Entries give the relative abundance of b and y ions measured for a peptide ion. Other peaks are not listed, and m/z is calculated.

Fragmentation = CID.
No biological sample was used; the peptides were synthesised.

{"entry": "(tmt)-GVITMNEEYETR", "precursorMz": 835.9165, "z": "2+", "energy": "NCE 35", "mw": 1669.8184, "mz_array": [276.167,287.192,386.260,405.209,499.344,568.273,586.748,600.392,643.290,697.315,731.432,845.475,940.401,974.518,1071.441,1103.560,1172.489,1266.624,1285.573,1384.641,1395.666,1496.714], "intensity_array": [395,209,534,23,627,651,46,279,70,418,372,186,349,697,279,953,790,209,697,163,999,186], "ion": ["y2","b1","b2","y3","b3","y4","y9 2+","b4","y10 2+","y5","b5","b6","y7","b7","y8","b8","y9","b9","y10","y11","b10","b11"]}

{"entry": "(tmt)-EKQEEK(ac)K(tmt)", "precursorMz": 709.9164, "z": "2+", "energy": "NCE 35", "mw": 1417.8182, "mz_array": [359.213,372.708,376.276,437.229,466.766,487.308,522.282,530.814,546.381,615.366,675.424,744.409,804.466,873.452,932.525,1043.557,1060.620], "intensity_array": [50,20,999,30,40,220,150,20,70,130,100,10,240,20,300,629,60], "ion": ["b1","b4 2+","y1","b5 2+","y5 2+","b2","b6 2+","y6 2+","y2","b3","y3","b4","y4","b5","y5","b6","y6"]}

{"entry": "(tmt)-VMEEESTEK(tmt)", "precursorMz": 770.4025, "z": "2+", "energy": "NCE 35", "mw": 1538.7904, "mz_array": [329.239,347.203,376.276,460.279,476.245,505.318,540.767,589.322,606.366,693.398,718.364,822.441,847.407,934.439,951.483,1035.487,1080.526,1164.529,1211.566], "intensity_array": [440,10,779,240,10,210,80,460,280,729,579,460,509,170,490,30,370,440,999], "ion": ["b1","y4 2+","y1","b2","y6 2+","y2","y7 2+","b3","y3","y4","b4","y5","b5","b6","y6","b7","y7","b8","y8"]}

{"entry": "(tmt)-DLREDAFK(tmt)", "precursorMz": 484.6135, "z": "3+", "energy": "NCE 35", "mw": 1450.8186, "mz_array": [262.176,307.695,345.197,372.216,376.276,429.730,458.281,465.248,523.344,538.782,554.322,594.381,709.408,838.451], "intensity_array": [20,60,529,40,120,999,20,80,110,30,909,410,30,20], "ion": ["y2 2+","b3 2+","b1","b4 2+","y1","b5 2+","b2","b6 2+","y2","b7 2+","y7 2+","y3","y4","y5"]}